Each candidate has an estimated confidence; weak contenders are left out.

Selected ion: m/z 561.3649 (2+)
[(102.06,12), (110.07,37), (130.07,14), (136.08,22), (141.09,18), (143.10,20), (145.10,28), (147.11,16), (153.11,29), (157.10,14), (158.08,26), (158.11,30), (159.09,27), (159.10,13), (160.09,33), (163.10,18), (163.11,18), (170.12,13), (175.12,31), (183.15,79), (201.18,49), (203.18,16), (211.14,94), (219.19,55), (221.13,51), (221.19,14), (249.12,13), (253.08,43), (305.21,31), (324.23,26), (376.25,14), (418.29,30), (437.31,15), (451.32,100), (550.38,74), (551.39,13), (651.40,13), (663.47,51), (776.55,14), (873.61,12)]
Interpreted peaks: 451.32 is y1 +K(+304.21), 550.38 is y2 +V, 663.47 is y3 +I, 776.55 is y4 +L, 873.61 is y5 +P, 437.31 is y5²⁺, 249.12 is b2 +TF, 221.13 is a2, 324.23 is internal PLI
ID: TFPLIVK(+304.21) (0.99)
Formula: C48[13C]7H92N11[15N]O12; Mass error: -0.9 ppm; Explained intensity: 29%; Bonds covered: 5 of 6; Stretches of unproven order: T1-F2

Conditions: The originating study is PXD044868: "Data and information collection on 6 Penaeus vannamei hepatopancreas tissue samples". The sample derives from Penaeus vannamei. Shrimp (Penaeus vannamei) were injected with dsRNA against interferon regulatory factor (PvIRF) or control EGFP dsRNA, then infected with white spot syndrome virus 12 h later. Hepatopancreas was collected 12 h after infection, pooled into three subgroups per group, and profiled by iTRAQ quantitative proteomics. Recorded for this sample: material: hepatopancreas; treatment: white spot syndrome virus infection; time: 12 h post infection. The sample was digested using trypsin. MS instrument: Q Exactive HF.